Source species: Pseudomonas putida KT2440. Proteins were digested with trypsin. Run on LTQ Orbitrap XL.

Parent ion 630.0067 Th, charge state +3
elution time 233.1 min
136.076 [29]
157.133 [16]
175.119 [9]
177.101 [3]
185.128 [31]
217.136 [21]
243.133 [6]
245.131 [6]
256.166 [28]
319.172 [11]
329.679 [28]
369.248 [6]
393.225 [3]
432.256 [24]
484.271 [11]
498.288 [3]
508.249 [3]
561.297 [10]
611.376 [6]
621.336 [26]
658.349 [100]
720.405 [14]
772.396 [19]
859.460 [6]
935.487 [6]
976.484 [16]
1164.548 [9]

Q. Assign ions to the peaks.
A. {"y1": 175.119, "y3": 319.172, "y4": 432.256, "y5": 561.297, "y6": 658.349, "y6^2+": 329.679, "y7": 772.396, "y9": 976.484, "y11": 1164.548, "b2": 185.128, "b3": 256.166, "b4": 369.248, "b6": 611.376, "a2": 157.133, "internal LE": 243.133}

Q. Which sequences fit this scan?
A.
1. IAAILELGMGFNPELSGR, probability 99%

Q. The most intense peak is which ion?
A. The peak at m/z 658.349 is the ion y6, which here means the last 6 residues (PELSGR), charge 1+.